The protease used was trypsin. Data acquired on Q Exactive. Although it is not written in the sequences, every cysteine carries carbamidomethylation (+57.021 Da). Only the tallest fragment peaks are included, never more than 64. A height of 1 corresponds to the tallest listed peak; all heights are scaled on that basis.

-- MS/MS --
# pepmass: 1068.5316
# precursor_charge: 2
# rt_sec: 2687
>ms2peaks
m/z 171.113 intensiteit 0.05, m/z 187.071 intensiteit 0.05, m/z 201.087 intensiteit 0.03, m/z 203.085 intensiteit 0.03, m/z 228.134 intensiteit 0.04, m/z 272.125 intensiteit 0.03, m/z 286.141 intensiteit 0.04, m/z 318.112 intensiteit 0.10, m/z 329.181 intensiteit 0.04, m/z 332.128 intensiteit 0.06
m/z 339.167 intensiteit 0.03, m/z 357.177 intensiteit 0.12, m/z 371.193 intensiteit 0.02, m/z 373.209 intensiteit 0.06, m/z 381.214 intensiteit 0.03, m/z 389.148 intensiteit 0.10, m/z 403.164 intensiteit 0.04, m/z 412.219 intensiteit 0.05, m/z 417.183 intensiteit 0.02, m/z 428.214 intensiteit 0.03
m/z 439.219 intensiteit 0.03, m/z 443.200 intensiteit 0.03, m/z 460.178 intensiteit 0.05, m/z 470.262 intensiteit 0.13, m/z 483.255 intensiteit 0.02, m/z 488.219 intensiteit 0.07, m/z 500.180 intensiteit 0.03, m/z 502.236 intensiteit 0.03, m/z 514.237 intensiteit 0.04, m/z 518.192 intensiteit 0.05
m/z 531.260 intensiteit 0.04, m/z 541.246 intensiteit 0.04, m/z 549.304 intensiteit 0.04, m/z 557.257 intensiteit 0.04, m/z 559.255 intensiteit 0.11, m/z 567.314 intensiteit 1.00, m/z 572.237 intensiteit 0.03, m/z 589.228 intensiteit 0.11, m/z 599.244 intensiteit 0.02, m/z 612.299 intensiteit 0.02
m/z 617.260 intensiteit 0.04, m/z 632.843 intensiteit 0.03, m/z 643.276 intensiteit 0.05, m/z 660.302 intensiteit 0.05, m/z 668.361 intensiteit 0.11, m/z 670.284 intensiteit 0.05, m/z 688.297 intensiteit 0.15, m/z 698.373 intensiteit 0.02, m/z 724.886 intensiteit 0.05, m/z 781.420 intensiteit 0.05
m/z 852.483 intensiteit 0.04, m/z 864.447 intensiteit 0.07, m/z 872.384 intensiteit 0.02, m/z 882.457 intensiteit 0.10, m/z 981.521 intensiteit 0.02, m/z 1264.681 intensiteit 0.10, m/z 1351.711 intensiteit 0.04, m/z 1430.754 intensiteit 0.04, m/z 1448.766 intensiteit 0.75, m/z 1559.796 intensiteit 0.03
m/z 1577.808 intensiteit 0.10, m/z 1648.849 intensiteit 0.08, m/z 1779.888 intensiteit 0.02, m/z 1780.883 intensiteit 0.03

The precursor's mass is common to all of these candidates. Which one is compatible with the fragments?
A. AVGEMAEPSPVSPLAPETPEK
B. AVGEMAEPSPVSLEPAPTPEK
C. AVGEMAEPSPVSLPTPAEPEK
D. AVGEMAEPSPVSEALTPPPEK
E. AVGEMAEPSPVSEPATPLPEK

The answer is D, AVGEMAEPSPVSEALTPPPEK.

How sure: 99%
Fragment matches: {"171.113": "b2+", "187.071": "GE internal", "201.087": "AE internal", "203.085": "MA internal", "228.134": "b3+", "286.141": "VGE internal", "318.112": "GEM internal", "329.181": "a4+", "332.128": "EMA internal", "339.167": "b4-H2O+", "357.177": "b4+", "371.193": "SPVS internal", "373.209": "y3+", "381.214": "PSPV internal", "389.148": "GEMA internal", "417.183": "VGEM internal", "470.262": "y4+", "488.219": "b5+", "531.260": "a6+", "541.246": "b6-H2O+", "549.304": "y5-H2O+", "559.255": "b6+", "567.314": "y5+", "632.843": "y12++", "660.302": "a7+", "668.361": "y6+", "670.284": "b7-H2O+", "688.297": "b7+", "724.886": "y14++", "852.483": "y8+", "872.384": "b9+", "981.521": "y9+", "1264.681": "y12+", "1351.711": "y13+", "1430.754": "y14-H2O+", "1448.766": "y14+", "1559.796": "y15-H2O+", "1577.808": "y15+", "1648.849": "y16+", "1779.888": "y17+", "1780.883": "y17+ iso1"}